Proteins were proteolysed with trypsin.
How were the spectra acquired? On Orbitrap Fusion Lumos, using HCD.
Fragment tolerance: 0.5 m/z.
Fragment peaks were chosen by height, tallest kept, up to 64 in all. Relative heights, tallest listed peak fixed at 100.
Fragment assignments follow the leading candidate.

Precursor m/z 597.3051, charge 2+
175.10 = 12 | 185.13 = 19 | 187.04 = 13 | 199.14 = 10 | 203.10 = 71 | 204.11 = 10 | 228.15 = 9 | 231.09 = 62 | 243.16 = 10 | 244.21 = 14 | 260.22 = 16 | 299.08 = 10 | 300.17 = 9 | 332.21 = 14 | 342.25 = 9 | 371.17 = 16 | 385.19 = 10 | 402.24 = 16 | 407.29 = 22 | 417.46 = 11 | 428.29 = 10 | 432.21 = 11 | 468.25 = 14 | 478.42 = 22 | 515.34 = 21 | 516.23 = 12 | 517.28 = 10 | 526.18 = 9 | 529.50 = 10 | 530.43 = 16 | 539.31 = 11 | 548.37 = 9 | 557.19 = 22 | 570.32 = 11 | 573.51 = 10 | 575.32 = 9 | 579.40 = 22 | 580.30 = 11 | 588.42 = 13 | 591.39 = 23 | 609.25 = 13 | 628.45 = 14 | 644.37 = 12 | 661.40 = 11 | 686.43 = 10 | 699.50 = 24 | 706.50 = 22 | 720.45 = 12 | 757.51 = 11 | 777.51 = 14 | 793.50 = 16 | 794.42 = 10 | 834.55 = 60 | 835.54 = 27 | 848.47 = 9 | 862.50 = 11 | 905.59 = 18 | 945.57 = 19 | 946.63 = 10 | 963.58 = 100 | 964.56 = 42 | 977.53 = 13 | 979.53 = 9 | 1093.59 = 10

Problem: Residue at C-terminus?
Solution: K = lysine.

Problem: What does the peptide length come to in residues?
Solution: 11 residues long.

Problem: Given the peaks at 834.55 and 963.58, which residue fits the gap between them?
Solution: Gap 129.03: glutamate (E), residue mass 129.04.

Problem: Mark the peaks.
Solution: 260.22 [y2 +LK]; 407.29 [y3 +F]; 478.42 [y4 +A]; 591.39 [y5 +L]; 706.50 [y6 +D]; 777.51 [y7 +A]; 834.55 [y8 +G]; 963.58 [y9 +E]; 231.09 [b2 +TE]; 945.57 [y9-H2O]; 342.25 [b3-H2O]; 203.10 [a2]; 332.21 [a3]; 575.32 [a6]; 588.42 [precursor-H2O^2+]; 835.54 [y8 iso1]; 946.63 [y9-H2O iso1]; 964.56 [y9 iso1]

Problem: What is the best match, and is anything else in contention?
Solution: TEEGADLAFLK
Estimated confidence: 0.99

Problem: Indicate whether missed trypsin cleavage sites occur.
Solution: No, none.

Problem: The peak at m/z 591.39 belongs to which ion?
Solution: m/z: 591.39 | Ion: y5 | Description: the last 5 residues (LAFLK), charge 1+